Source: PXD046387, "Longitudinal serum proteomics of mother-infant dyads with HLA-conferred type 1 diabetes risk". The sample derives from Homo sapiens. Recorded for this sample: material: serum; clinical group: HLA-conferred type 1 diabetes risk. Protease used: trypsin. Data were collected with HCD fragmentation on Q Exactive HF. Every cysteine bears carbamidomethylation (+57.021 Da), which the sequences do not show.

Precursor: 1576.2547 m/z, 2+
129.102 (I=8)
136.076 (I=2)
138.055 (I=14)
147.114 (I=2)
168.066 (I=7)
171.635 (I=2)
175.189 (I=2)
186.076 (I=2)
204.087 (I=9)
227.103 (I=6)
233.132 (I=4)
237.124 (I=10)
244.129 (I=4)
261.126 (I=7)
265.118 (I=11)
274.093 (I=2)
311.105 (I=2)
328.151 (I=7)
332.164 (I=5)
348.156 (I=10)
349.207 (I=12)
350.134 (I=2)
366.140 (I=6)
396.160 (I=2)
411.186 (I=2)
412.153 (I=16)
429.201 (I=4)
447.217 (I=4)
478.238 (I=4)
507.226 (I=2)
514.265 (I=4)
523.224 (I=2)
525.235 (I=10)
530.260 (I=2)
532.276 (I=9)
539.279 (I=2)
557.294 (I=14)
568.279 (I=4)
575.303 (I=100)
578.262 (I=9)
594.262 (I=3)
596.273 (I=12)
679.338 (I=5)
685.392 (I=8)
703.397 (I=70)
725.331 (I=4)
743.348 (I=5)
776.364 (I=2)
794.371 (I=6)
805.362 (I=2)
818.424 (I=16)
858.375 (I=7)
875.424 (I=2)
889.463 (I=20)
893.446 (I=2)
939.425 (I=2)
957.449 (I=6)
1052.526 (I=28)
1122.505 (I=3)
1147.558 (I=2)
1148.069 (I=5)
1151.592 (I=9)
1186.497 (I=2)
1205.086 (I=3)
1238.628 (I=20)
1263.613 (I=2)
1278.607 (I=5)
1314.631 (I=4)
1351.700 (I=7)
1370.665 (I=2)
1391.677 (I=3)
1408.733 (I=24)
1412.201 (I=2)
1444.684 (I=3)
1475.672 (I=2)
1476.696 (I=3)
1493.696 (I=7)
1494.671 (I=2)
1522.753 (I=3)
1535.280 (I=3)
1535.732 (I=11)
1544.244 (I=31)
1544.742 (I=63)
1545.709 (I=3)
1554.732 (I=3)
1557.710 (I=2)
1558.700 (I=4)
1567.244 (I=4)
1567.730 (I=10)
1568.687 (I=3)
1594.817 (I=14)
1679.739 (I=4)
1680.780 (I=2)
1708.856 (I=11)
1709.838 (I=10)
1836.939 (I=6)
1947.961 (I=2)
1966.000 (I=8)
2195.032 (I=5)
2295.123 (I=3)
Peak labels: 147.114: y1 +K, 349.207: y3 +TT, 575.303: y5 +PE, 703.397: y6 +K, 818.424: y7 +D, 889.463: y8 +A, 1052.526: y9 +Y, 1151.592: y10 +V, 1238.628: y11 +S, 1351.700: y12 +L, 1408.733: y13 +G, 1594.817: y14 +W, 1708.856: y15 +N, 1836.939: y16 +K, 1966.000: y17 +E, 2195.032: y19 +ND, 1147.558: y20^2 +V, 1205.086: y21^2 +D, 1278.607: y22^2 +F, 1370.665: y24^2 +LA, 265.118: b2 +TY, 412.153: b3 +M(+15.99), 525.235: b4 +L, 596.273: b5 +A, 743.348: b6 +F, 858.375: b7 +D, 957.449: b8 +V, 1186.497: b10 +ND, 1557.710: b13 +EKN, 129.102: y1-H2O, 557.294: y5-H2O, 685.392: y6-H2O, 1947.961: y17-H2O, 348.156: b3-CH4SO, 507.226: b4-H2O, 532.276: b5-CH4SO, 578.262: b5-H2O, 725.331: b6-H2O, 794.371: b7-CH4SO, 939.425: b8-H2O, 1122.505: b10-CH4SO, 1493.696: b13-CH4SO, 1494.671: b26-NH3^2, 237.124: a2, 568.279: a5, 1544.244: prec-CH4SO^2, 1567.244: prec-H2O^2, 1567.730: prec-NH3^2, 227.103: internal-PE, 233.132: internal-M(+15.99)L-CO, 244.129: internal-DK, 261.126: internal-M(+15.99)L, 311.105: internal-YM(+15.99), 328.151: internal-PET, 332.164: internal-M(+15.99)LA, 350.134: internal-YAD, 429.201: internal-PETT, 136.076: imm. Y, 1544.742: prec-CH4SO^2 13C
Potential peptides:
- TYM(+15.99)LAFDVNDEKNWGLSVYADKPETTK: 99%
Elemental formula: C141H211N33O47S | Monoisotopic mass: 3150.4856 Da | Precursor mass error: +2.9 ppm | Source protein: Alpha-1-acid glycoprotein 1 (ORM1, P02763) | Taxon: Homo sapiens | Neutral mass: 3150.495 Da